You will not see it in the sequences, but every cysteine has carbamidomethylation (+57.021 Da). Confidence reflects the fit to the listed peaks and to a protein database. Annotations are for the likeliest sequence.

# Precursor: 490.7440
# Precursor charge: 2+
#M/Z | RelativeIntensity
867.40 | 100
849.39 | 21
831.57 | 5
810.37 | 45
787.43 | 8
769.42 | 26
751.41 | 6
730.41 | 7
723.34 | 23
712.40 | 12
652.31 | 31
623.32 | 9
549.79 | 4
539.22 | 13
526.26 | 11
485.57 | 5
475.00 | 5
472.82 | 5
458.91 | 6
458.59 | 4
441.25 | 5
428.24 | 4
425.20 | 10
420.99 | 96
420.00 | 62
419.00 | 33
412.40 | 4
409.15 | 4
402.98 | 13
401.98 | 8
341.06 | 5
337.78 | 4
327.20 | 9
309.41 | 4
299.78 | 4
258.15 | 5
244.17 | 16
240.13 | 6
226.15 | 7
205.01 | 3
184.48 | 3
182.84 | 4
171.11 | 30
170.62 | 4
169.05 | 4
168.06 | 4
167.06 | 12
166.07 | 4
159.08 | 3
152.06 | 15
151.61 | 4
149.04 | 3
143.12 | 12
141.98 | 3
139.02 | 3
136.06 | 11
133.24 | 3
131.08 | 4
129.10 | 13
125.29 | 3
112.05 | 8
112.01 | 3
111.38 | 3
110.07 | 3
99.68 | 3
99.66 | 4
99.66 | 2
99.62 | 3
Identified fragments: 129.10 -> y1-H2O | 131.08 -> int SA-CO | 143.12 -> a2 | 159.08 -> int SA | 171.11 -> b2 | 226.15 -> y2-H2O | 240.13 -> b3-H2O | 244.17 -> y2 | 258.15 -> b3 | 327.20 -> y3-H3PO4 | 409.15 -> int LNT[Phospho] | 425.20 -> y8-H2O++ | 441.25 -> y4-H3PO4 | 539.22 -> y4 | 652.31 -> y5 | 712.40 -> y7-H3PO4 | 723.34 -> y6 | 769.42 -> y8-H3PO4 | 810.37 -> y7 | 849.39 -> y8-H2O | 867.40 -> y8
Call: IGSALNT[Phospho]PK
Estimated confidence: 0.99
Formula: C39H70N11O16P | Monoisotopic mass: 979.4740 Da | Precursor error: -0.5 ppm | Share of listed intensity explained: 48% | Backbone bonds with an ion: 6 of 8

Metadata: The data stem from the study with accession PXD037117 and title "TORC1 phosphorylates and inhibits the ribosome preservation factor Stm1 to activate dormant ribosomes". The study's record names Saccharomyces cerevisiae and Homo sapiens. Conditions of this sample: extract: phosphopeptides (Fe(III)-IMAC enrichment). The experiment used Orbitrap Fusion Lumos as its mass spectrometer.